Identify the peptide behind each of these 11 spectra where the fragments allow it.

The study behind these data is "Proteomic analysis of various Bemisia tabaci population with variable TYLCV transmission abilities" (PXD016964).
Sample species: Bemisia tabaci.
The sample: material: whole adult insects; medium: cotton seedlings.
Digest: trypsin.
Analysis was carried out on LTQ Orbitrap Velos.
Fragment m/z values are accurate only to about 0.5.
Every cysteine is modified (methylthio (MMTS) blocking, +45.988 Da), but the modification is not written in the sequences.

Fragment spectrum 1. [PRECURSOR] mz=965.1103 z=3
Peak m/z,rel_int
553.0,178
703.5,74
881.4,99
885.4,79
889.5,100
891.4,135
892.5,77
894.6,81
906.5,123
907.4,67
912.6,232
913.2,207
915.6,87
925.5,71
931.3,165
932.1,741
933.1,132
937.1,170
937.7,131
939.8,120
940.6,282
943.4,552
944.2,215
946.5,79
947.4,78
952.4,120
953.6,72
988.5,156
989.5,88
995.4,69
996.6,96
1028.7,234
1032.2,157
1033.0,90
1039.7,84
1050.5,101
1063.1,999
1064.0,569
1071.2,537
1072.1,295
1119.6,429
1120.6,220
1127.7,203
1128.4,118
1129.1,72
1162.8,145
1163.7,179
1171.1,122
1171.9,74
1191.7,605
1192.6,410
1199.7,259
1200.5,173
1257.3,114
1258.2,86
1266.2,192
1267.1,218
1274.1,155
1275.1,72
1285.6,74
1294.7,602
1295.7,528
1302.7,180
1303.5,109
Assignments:
891.4: y8
553.0: y10^2+ +GR
703.5: y13^2+ +MAV
881.4: y16^2+ +QEV
932.1: y17^2+ +T
988.5: y18^2+ +I
1063.1: y19^2+ +C
1119.6: y20^2+ +I
1191.7: y22^2+ +GS
1266.2: y23^2+ +C
1294.7: y24^2+ +G
912.6: y25^3+ +M(ox)
894.6: b17^2+
1285.6: y24-18^2+
885.4: b17-18^2+
892.5: y8 isotope
Peptide call: VGM(ox)GCGSICITQEVMAVGRPQGTAVYR with an M+2 precursor
Confidence in the match: fairly confident, 90%
Competing matches: VGMGCGSICITQEVM(ox)AVGRPQGTAVYR with an M+2 precursor (doubtful, 5%)
The site of the modification is ambiguous.
Modifications: oxidation on M3 | Backbone bonds with an ion: 12 of 26

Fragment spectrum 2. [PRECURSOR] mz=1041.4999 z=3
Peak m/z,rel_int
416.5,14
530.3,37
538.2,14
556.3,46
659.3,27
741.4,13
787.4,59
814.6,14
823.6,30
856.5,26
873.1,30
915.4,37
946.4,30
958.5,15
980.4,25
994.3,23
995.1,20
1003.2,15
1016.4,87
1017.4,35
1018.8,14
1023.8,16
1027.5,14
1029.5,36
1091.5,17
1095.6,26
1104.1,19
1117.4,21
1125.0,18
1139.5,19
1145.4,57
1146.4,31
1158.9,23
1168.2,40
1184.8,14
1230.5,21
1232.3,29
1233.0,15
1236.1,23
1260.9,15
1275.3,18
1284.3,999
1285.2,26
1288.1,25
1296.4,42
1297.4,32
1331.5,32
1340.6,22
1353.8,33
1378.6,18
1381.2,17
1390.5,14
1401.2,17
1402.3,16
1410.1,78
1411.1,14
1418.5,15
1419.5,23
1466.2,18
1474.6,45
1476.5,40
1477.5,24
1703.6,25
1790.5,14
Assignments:
530.3: y4
659.3: y5 +E
915.4: y7 +QQ
1016.4: y8 +T
1145.4: y9 +E
1331.5: y10 +W
823.6: y14^2+
873.1: y15^2+ +V
946.4: y16^2+ +F
1117.4: b10
1230.5: b11 +L
1476.5: b13 +FV
1703.6: b16 +GGL
1168.2: b21^2+
1232.3: b22^2+ +Q
1296.4: b23^2+ +E
1353.8: b24^2+ +N
1410.1: b25^2+ +L
1158.9: b21-18^2+
1017.4: y8 isotope
1146.4: y9 isotope
1477.5: b13 isotope
Peptide call: NDLEEDESGKLFVGGLSWETQQENLQR with an M+1 precursor
Confidence in the match: confident, 99%
Modifications: none | Backbone bonds with an ion: 14 of 26

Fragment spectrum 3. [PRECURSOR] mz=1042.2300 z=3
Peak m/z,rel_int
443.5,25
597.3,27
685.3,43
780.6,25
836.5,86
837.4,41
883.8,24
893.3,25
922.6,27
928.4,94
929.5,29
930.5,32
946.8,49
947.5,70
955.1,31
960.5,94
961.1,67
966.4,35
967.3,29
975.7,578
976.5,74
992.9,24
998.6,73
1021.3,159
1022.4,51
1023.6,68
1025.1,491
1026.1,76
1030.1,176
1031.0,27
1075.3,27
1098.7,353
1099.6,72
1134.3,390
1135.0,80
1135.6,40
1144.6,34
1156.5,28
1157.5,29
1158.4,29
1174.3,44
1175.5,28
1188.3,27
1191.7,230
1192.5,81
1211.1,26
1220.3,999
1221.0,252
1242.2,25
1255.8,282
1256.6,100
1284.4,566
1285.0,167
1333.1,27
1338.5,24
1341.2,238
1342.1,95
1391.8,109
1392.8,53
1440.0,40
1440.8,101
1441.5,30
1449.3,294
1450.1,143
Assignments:
836.5: y7
1021.3: y9 +GK
780.6: y14^2+
975.7: y18^2+
1025.1: y19^2+ +V
1098.7: y20^2+ +F
1134.3: y21^2+ +A
1191.7: y22^2+ +D
1220.3: y23^2+ +G
1255.8: y24^2+ +A
1284.4: y25^2+ +G
1341.2: y26^2+ +N
1391.8: y27^2+ +T
1449.3: y28^2+ +D
685.3: b7
928.4: b10 +GDA
1144.6: b23^2+
597.3: b6-17
1156.5: b12-18
1157.5: b12-17
837.4: y7 isotope
929.5: b10 isotope
1022.4: y9 isotope
Peptide call: IIDTNGAGDAFVGGYLAQLILGKPYQTSIK with an M+1 precursor
Confidence in the match: confident, 99%
Modifications: none | Backbone bonds with an ion: 14 of 29

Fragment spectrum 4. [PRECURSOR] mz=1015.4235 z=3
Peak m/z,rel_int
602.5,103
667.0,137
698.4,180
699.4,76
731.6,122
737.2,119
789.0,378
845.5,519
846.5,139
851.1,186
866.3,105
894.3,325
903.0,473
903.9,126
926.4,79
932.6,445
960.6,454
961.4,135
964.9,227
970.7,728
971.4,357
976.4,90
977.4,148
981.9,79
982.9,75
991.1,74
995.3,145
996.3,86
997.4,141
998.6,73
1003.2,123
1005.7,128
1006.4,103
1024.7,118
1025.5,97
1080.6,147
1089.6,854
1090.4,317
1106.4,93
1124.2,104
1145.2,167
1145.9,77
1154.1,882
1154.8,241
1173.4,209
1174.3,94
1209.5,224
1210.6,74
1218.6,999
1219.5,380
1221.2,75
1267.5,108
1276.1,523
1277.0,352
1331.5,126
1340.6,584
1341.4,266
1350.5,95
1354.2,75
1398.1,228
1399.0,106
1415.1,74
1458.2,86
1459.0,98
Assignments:
737.2: y6
866.3: y7 +E
995.3: y8 +E
1124.2: y9 +E
1354.2: y11 +DD
1173.4: y20^2+
1350.5: y24^2+
1458.2: y26^2+ +SK
698.4: b7
667.0: b13^2+
731.6: b14^2+ +E
789.0: b15^2+ +D
845.5: b16^2+ +I
903.0: b17^2+ +D
960.6: b18^2+ +D
1089.6: b20^2+ +EE
1154.1: b21^2+ +E
1218.6: b22^2+ +E
1276.1: b23^2+ +D
1340.6: b24^2+ +E
1398.1: b25^2+ +D
932.6: b25^3+
970.7: b26^3+ +D
1106.4: y9-18
1080.6: b20-18^2+
1145.2: b21-18^2+
602.5: b12^2+ or b17^3+
894.3: b24^3+ or b17-18^2+
1024.7: y17^2+ or b19^2+
699.4: b7 isotope
996.3: y8 isotope
Peptide call: KSKPSVAPTVAHEEDIDDEEEEDEDDD with an M+1 precursor
Confidence in the match: confident, 99%
Modifications: none | Backbone bonds with an ion: 17 of 26

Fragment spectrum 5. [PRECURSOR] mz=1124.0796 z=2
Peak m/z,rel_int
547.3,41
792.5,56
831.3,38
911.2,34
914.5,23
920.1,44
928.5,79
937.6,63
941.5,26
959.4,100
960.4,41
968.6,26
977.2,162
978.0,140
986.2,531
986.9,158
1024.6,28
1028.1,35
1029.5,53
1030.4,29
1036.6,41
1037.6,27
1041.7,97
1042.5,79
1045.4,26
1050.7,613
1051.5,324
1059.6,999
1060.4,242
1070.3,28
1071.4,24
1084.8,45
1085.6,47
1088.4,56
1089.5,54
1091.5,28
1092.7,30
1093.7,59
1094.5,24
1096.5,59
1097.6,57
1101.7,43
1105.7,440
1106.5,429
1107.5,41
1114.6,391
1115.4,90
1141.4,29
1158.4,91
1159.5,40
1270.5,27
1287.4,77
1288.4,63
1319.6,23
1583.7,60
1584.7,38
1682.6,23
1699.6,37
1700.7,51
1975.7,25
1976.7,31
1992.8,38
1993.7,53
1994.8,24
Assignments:
547.3: y4
959.4: y8
1088.4: y9 +E
1992.8: y17
1045.4: y18^2+ +P
1029.5: b9
1158.4: b10 +E
1287.4: b11 +E
1699.6: b15
986.2: b17^2+ +RD
1050.7: b18^2+ +E
941.5: y8-18
1070.3: y9-18
1975.7: y17-17
1141.4: b10-17
1270.5: b11-17
1682.6: b15-17
831.3: a7
977.2: b17-18^2+ or b17-17^2+
1041.7: b18-18^2+ or b18-17^2+
1114.6: prec-18^2+
960.4: y8 isotope
1030.4: b9 isotope
1159.5: b10 isotope
1288.4: b11 isotope
1976.7: y17-17 isotope
1993.7: y17 isotope
Peptide call: RPYTNNLGLEELGIERDEK with an M+1 precursor
Confidence in the match: confident, 99%
Modifications: none | Backbone bonds with an ion: 8 of 18

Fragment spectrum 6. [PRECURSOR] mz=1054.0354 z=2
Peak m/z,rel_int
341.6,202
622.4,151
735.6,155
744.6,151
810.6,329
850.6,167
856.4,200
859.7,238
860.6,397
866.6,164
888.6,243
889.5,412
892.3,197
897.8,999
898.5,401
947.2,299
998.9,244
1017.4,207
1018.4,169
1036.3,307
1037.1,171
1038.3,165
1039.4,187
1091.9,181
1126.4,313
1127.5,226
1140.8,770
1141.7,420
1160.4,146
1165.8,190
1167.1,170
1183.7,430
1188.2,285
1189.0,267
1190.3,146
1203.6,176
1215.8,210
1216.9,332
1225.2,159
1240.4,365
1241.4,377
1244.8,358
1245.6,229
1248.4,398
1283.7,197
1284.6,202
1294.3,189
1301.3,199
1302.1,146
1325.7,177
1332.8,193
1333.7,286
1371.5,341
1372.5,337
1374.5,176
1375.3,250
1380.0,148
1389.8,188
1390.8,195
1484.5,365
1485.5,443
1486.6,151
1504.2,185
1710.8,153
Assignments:
892.3: y8
1039.4: y9 +F
1126.4: y10 +S
1240.4: y11 +N
1371.5: y12 +M
1484.5: y13 +L
897.8: y16^2+ +PLV
947.2: y17^2+ +V
622.4: b6
735.6: b7 +L
866.6: b8 +M
1127.5: y10 isotope
1372.5: y12 isotope
Peptide call: VNVPLVLMNSFNTDADTQK with an M+1 precursor
Confidence in the match: leaning, 80%
Competing matches: VNVPLVLMN(deam)SFNTDADTQK (doubtful, 10%)
The 1 Da shift has two readings: isotope or deamidation.

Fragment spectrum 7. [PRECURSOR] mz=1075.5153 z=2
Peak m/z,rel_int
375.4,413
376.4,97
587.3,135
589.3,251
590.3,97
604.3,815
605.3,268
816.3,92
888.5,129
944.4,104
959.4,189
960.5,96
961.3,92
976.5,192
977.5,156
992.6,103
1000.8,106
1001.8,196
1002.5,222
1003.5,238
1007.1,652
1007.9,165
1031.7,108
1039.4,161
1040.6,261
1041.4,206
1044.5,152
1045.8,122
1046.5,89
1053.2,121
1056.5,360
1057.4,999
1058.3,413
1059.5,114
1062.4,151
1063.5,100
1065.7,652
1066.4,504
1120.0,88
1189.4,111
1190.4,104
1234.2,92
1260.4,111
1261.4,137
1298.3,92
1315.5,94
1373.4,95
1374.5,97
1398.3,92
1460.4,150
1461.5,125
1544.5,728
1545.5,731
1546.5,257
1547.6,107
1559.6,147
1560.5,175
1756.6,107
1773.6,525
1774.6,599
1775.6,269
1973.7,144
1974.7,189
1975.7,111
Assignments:
375.4: y3 +AER
604.3: y5 +ND
1189.4: y10
1260.4: y11 +A
1373.4: y12 +L
1460.4: y13 +S
1559.6: y14 +V
589.3: b5
888.5: b8 +VSL
959.4: b9 +A
1315.5: b12 +DLQ
1544.5: b14 +ND
1773.6: b16 +ND
1973.7: b18 +AE
587.3: y5-17
816.3: y7-17
1056.5: b10-18
1046.5: a10 or y18^2+
1057.4: b10-17 or y9-17
1065.7: prec-18^2+
1066.4: prec-17^2+
376.4: y3 isotope
590.3: b5 isotope
605.3: y5 isotope
960.5: b9 isotope
1190.4: y10 isotope
1374.5: y12 isotope
1461.5: y13 isotope
1545.5: b14 isotope
1560.5: y14 isotope
1774.6: b16 isotope
1974.7: b18 isotope
Peptide call: GRVFEVSLADLQNDNDAER with an M+2 precursor
Confidence in the match: leaning, 70%
Competing matches: GRVFEVSLADLQN(deam)DNDAER with an M+1 precursor (doubtful, 15%); GRVFEVSLADLQNDN(deam)DAER with an M+1 precursor (doubtful, 10%)
The 1 Da shift has two readings: isotope or deamidation.

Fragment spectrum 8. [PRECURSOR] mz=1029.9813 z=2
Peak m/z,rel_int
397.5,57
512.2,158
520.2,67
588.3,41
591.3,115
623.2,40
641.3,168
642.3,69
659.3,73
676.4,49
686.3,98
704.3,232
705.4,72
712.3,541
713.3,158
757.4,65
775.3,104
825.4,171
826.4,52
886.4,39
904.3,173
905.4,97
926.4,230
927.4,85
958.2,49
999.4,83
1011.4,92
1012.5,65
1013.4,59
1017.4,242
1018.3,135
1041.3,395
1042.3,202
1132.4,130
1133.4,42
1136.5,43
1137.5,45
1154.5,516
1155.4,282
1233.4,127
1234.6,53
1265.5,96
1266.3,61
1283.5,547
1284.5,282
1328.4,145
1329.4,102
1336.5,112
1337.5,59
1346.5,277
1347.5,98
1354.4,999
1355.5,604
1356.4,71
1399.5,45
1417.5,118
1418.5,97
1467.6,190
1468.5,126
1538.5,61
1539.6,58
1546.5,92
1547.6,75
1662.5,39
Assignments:
512.2: y4
641.3: y5 +E
712.3: y6 +A
825.4: y7 +L
926.4: y8 +T
1041.3: y9 +D
1154.5: y10 +L
1283.5: y11 +E
1354.4: y12 +A
1467.6: y13 +I
1538.5: y14 +A
520.2: b5
591.3: b6 +A
704.3: b7 +I
775.3: b8 +A
904.3: b9 +E
1017.4: b10 +L
1132.4: b11 +D
1233.4: b12 +T
1346.5: b13 +L
1417.5: b14 +A
1546.5: b15 +E
623.2: y5-18
1136.5: y10-18
1137.5: y10-17
1265.5: y11-18
1336.5: y12-18
686.3: b7-18
757.4: b8-18
886.4: b9-18
999.4: b10-18
1328.4: b13-18
1399.5: b14-18
676.4: a7
705.4: b7 isotope
713.3: y6 isotope
826.4: y7 isotope
905.4: b9 isotope
927.4: y8 isotope
1018.3: b10 isotope
1042.3: y9 isotope
1133.4: b11 isotope
1155.4: y10 isotope
1234.6: b12 isotope
1266.3: y11-18 isotope
1284.5: y11 isotope
1329.4: b13-18 isotope
1347.5: b13 isotope
1355.5: y12 isotope
1418.5: b14 isotope
1468.5: y13 isotope
1539.6: y14 isotope
1547.6: b15 isotope
Peptide call: AAFDDAIAELDTLAEDSYK with an M+1 precursor
Confidence in the match: confident, 99%
Modifications: none | Backbone bonds with an ion: 11 of 18

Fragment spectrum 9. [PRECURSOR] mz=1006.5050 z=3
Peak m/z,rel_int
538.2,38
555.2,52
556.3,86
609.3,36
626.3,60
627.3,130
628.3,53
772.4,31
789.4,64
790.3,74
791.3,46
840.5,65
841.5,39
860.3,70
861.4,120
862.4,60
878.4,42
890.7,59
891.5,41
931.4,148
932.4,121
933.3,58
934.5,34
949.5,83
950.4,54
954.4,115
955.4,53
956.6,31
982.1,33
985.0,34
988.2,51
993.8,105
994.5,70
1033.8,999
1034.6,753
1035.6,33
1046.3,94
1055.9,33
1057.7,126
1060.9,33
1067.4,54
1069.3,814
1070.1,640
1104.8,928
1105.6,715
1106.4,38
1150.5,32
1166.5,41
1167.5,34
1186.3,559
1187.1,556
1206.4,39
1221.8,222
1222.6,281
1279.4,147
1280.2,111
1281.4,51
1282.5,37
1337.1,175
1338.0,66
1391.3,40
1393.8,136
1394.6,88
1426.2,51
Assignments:
840.5: y8
954.4: y9 +N
1067.4: y10 +I
1166.5: y11 +V
985.0: y18^2+
1033.8: y19^2+ +P
1069.3: y20^2+ +A
1104.8: y21^2+ +A
1186.3: y22^2+ +Y
1221.8: y23^2+ +A
1279.4: y24^2+ +D
1337.1: y25^2+ +D
878.4: b8
1046.3: b10 +AP
555.2: b5-18
790.3: b7-17
860.3: b8-18
861.4: b8-17
931.4: b9-18
627.3: b6-17 or y17-18^3+
949.5: y17^2+ or b9
791.3: b7-17 isotope
841.5: y8 isotope
862.4: b8-17 isotope
955.4: y9 isotope
1167.5: y11 isotope
Peptide call: QTLDDAYAAPANFLEIDVINPMTHGVAK with an M+3 precursor
Confidence in the match: leaning, 80%
Competing matches: QTLDDAYAAPAN(deam)FLEIDVINPMTHGVAK with an M+2 precursor (doubtful, 10%)
The 1 Da shift has two readings: isotope or deamidation.

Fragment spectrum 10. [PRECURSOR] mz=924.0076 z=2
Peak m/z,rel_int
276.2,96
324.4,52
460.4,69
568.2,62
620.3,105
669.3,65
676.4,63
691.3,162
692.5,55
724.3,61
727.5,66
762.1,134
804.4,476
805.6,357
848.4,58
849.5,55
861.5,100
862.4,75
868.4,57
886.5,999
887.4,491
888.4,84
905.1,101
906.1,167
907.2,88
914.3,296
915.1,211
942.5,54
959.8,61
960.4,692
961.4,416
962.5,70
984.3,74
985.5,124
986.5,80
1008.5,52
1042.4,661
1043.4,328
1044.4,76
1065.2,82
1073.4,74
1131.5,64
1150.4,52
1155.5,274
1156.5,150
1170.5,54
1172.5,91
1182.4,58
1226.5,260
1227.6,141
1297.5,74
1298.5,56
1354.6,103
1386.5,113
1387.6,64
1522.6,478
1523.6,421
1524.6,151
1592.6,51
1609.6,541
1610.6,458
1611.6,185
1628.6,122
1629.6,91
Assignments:
460.4: y4
676.4: y6 +TD
886.5: y8 +PL
985.5: y9 +V
1042.4: y10 +G
1155.5: y11 +I
1226.5: y12 +A
1297.5: y13 +A
1354.6: y14 +G
1522.6: y16 +PA
762.1: y16^2+
1609.6: y17 +S
620.3: b7
691.3: b8 +A
804.4: b9 +I
861.5: b10 +G
960.4: b11 +V
1170.5: b13 +PL
1386.5: b15 +TD
1628.6: b17 +LE
868.4: y8-18
1592.6: y17-17
942.5: b11-18
914.3: prec-18^2+
887.4: y8 isotope
961.4: b11 isotope
986.5: y9 isotope
1043.4: y10 isotope
1156.5: y11 isotope
1227.6: y12 isotope
1298.5: y13 isotope
1387.6: b15 isotope
1523.6: y16 isotope
1610.6: y17 isotope
1629.6: b17 isotope
Peptide call: HVSPAGAAIGVPLTDLEAK with an M+1 precursor
Confidence in the match: confident, 99%
Modifications: none | Backbone bonds with an ion: 12 of 18

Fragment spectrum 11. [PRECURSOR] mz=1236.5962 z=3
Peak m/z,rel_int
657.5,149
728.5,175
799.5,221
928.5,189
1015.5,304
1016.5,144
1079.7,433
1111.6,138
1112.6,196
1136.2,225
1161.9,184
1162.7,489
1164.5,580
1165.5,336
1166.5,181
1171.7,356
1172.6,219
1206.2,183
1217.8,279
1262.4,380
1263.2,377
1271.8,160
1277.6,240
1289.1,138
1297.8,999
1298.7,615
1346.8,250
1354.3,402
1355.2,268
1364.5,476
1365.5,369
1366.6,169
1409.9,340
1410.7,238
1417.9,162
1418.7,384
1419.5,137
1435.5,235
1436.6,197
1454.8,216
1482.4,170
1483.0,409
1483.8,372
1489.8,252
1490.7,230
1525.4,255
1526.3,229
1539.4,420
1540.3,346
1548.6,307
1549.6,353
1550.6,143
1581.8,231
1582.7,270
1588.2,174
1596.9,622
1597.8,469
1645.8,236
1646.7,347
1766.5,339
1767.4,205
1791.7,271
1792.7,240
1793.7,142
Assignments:
657.5: y5
728.5: y6 +A
799.5: y7 +A
928.5: y8 +E
1015.5: y9 +S
1164.5: y10 +C
1277.6: y11 +L
1364.5: y12 +S
1435.5: y13 +A
1548.6: y14 +L
1791.7: y17 +GAD
1111.6: y21^2+
1161.9: y22^2+ +T
1262.4: y24^2+ +AE
1297.8: y25^2+ +A
1354.3: y26^2+ +I
1483.0: y28^2+ +EQ
1539.4: y29^2+ +L
1596.9: y30^2+ +D
1112.6: b10
1079.7: b21^2+
1171.7: b23^2+ +LA
1271.8: b25^2+ +SL
1489.8: b29^2+
1525.4: b30^2+ +A
1581.8: b31^2+ +L
1645.8: b32^2+ +Q
1766.5: b34^2+ +QI
1206.2: b24-18^2+
1136.2: b22^2+ or y32^3+
1646.7: y31^2+ or y15-17
1016.5: y9 isotope
1165.5: y10 isotope
1365.5: y12 isotope
1436.6: y13 isotope
1549.6: y14 isotope
1792.7: y17 isotope
Peptide call: LADDVDLEQIAAETHGHVGADLASLCSEAALQQIR with an M+2 precursor
Confidence in the match: confident, 98%
Modifications: only the fixed ones | Backbone bonds with an ion: 22 of 34